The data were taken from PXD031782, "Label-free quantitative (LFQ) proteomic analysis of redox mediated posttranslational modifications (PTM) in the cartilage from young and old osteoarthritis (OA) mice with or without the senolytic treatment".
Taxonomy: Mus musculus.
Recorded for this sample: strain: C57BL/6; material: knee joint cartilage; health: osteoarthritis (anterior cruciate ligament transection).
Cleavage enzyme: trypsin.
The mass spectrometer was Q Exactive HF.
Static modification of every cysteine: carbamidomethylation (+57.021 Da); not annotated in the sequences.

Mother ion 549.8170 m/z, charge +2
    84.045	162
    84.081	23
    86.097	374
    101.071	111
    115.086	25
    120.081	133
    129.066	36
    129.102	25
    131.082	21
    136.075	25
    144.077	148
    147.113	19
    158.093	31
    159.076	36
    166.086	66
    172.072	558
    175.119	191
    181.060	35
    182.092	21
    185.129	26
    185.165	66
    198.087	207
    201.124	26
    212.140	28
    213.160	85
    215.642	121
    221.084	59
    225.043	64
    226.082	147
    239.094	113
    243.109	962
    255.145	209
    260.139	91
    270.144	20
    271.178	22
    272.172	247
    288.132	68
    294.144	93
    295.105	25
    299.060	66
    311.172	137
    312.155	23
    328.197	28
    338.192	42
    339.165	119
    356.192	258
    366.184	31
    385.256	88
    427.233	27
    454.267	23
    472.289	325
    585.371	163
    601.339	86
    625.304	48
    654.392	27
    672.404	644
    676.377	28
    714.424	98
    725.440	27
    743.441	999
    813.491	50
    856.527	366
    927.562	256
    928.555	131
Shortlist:
* (carb)-QALASISLPR (probable)
Chemical formula: C47H83N15O15 | Monoisotopic mass: 1097.6193 Da | Precursor error: +0.1 ppm | Intensity explained: 74% | Bonds covered: 9 of 9 | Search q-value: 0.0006 | Residues the ladder does not order: none
Matched peaks: 175.119 y1, 272.172 y2, 385.256 y3, 472.289 y4, 585.371 y5, 672.404 y6, 743.441 y7, 856.527 y8, 927.562 y9, 172.072 b1, 243.109 b2, 356.192 b3, 427.233 b4, 158.093 y1-NH3, 255.145 y2-NH3, 654.392 y6-H2O, 226.082 b2-NH3, 339.165 b3-NH3, 144.077 a1, 328.197 a3, 131.082 int(AS-CO), 159.076 int(AS), 185.129 int(AL), 201.124 int(SI), 84.045 Imm-Q-NH3, 86.097 Imm-L/I, 101.071 Imm-Q